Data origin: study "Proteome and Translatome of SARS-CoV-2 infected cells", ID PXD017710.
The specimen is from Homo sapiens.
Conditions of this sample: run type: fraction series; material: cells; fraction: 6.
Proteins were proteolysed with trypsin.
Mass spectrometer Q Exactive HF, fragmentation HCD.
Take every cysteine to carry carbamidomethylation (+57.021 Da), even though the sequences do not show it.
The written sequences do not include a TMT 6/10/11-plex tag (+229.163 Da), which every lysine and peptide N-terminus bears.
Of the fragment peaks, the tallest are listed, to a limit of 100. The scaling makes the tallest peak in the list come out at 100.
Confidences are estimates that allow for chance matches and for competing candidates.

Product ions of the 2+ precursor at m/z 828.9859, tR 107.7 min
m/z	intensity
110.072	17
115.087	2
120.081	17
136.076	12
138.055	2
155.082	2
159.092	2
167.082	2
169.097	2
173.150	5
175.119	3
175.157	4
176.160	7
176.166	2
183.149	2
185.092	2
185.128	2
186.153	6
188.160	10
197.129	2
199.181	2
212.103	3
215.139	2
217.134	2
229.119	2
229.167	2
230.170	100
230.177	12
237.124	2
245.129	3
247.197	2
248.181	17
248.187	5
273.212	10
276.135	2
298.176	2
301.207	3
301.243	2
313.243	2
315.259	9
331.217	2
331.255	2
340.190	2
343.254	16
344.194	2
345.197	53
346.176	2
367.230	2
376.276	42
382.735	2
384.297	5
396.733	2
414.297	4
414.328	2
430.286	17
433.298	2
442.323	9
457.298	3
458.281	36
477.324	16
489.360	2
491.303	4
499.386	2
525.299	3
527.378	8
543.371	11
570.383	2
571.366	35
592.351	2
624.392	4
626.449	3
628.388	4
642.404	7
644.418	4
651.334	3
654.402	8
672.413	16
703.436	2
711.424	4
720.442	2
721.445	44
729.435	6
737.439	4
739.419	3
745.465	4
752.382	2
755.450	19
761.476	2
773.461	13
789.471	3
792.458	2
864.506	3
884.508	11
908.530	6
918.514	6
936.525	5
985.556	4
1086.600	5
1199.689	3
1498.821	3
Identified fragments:
376.276  y1
477.324  y2
624.392  y3
721.445  y4
884.508  y5
985.556  y6
1086.600  y7
1199.689  y8
345.197  b1
458.281  b2
571.366  b3
672.413  b4
773.461  b5
936.525  b6
703.436  y4-H2O
654.402  b4-H2O
755.450  b5-H2O
918.514  b6-H2O
430.286  a2
543.371  a3
644.418  a4
745.465  a5
908.530  a6
197.129  internal LT-H2O
215.139  internal LT
217.134  internal PF-CO
245.129  internal PF
346.176  internal PFT
120.081  imm(F)
136.076  imm(Y)
230.170  intact tag
Possible sequences:
1. DLLTTYPFTK | 0.99
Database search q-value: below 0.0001
From protein: Unconventional myosin-VIIb (MYO7B, Q6PIF6)
Protein's organism: Homo sapiens